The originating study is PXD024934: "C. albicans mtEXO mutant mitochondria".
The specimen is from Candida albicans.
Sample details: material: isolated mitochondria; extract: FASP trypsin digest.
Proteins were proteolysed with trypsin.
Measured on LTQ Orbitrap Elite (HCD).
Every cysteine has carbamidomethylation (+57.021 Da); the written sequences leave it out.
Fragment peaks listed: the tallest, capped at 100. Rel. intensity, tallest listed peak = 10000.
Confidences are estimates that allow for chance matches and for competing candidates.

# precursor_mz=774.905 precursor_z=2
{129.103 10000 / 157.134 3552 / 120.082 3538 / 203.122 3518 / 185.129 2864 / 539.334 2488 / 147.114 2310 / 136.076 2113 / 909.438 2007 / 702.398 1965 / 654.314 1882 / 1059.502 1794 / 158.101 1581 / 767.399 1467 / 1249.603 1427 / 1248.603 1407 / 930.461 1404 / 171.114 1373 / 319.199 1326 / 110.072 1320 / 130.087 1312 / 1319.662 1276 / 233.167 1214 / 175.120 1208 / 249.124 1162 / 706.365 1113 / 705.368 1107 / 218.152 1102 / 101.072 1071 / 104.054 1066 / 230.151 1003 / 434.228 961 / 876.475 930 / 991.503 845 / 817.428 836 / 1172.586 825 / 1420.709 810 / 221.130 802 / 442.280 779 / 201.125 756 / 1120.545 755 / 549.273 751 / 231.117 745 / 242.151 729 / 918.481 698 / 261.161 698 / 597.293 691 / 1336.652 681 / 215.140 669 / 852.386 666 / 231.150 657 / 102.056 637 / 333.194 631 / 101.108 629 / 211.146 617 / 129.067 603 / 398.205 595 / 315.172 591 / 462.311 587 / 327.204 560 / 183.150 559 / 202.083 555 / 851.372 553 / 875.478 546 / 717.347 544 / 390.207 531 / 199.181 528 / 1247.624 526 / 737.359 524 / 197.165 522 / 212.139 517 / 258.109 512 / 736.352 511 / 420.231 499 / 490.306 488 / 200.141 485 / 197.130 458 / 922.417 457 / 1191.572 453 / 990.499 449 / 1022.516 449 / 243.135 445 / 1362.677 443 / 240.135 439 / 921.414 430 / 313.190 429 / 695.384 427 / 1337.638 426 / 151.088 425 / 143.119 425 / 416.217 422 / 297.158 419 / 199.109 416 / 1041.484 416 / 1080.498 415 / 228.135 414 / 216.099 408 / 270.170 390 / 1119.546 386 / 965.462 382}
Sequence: KTFIEYLGYDTAK
Confidence: 0.99
PTMs: none
Calculated monoisotopic mass: 1547.7872 Da
Share of listed intensity explained: 38%
Bond coverage: 12 of 12
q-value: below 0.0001
From protein: Mitochondrial thiamine pyrophosphate carrier 1 (MIR1, Q5AP79)
Protein's organism: Candida albicans
Measured neutral mass: 1547.795 Da
Peak annotations: 101.108 is a1, 102.056 is immonium E, 120.082 is immonium F, 129.103 is y1-18, 130.087 is y1-17, 136.076 is immonium Y, 147.114 is y1, 200.141 is y2-18, 201.125 is y2-17, 212.139 is b2-18, 218.152 is y2, 230.151 is b2, 319.199 is y3, 390.207 is internal FIE, 416.217 is y4-18, 434.228 is y4, 462.311 is a4, 490.306 is b4, 597.293 is y5, 654.314 is y6, 767.399 is y7, 930.461 is y8, 1059.502 is y9, 1172.586 is y10, 1319.662 is y11, 1420.709 is y12